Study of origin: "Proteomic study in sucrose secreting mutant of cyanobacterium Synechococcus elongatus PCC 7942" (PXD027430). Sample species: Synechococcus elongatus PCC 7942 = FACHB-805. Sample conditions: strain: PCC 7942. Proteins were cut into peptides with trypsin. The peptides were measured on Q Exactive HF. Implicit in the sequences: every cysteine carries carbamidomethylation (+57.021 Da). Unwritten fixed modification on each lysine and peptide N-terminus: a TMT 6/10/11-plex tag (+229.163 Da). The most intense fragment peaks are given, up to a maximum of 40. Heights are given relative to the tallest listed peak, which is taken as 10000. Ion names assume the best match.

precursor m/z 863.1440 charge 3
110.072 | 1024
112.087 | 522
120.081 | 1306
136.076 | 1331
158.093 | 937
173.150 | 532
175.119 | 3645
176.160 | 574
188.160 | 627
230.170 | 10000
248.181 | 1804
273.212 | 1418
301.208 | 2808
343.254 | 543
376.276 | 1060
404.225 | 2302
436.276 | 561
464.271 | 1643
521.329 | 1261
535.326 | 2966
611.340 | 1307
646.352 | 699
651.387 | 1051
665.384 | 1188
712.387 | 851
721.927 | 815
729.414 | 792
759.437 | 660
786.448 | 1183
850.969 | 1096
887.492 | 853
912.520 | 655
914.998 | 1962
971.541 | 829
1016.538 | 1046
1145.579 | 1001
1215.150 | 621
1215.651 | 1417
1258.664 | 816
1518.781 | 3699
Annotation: 112.087 [Imm-R-NH3]; 120.081 [Imm-F]; 136.076 [Imm-Y]; 158.093 [y1-NH3]; 175.119 [y1]; 230.170 [whole tag]; 273.212 [a1]; 301.208 [b1]; 404.225 [y4]; 436.276 [a2]; 464.271 [b2]; 535.326 [b5++]; 611.340 [b3]; 646.352 [y6]; 665.384 [b7++]; 712.387 [b4]; 721.927 [b8++]; 759.437 [y7]; 786.448 [b9++]; 850.969 [b10++]; 887.492 [y8]; 914.998 [b11++]; 971.541 [b12++]; 1016.538 [y9]; 1145.579 [y10]; 1258.664 [y11]; 1518.781 [y13]
Best match: AYFTKPYLEEQLLEASAR - high
Formula: C114[13C]8H189N25[15N]2O34
Precursor error: +0.1 ppm
Explained intensity: 80%
Backbone bonds with an ion: 13 of 17
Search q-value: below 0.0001
Organism: Synechococcus elongatus